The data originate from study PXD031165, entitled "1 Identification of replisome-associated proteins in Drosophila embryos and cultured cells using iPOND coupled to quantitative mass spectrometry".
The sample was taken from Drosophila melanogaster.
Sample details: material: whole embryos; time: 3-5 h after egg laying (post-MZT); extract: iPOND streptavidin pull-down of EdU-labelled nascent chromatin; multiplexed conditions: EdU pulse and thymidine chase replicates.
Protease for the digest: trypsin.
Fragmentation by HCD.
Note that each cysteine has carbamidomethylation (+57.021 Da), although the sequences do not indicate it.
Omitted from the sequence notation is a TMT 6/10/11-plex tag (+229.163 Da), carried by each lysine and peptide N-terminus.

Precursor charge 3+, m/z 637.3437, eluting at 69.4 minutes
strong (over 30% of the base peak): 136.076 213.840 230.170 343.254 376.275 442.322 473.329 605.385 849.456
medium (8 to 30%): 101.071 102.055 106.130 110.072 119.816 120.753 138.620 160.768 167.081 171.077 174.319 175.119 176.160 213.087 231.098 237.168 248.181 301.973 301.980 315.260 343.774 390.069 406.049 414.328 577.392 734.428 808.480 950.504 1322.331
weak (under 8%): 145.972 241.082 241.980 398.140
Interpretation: LVYEDTQEETPK
P(correct): 0.99
Chemical formula: C79[13C]8H138N16[15N]2O29 | Calculated mass: 1909.0086 Da | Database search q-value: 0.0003 | Measured neutral mass: 1909.009 Da | Order not fixed by the main ion series: Q7-T10
Explained peaks:
101.071: immonium Q
102.055: immonium E
136.076: immonium Y
213.087: int ET-H2O
230.170: cleaved tag
231.098: int ET
237.168: y2 2+
315.260: a1
343.254: b1
376.275: y1
414.328: a2
442.322: b2
473.329: y2
577.392: a3
605.385: b3
734.428: b4
849.456: b5
950.504: b6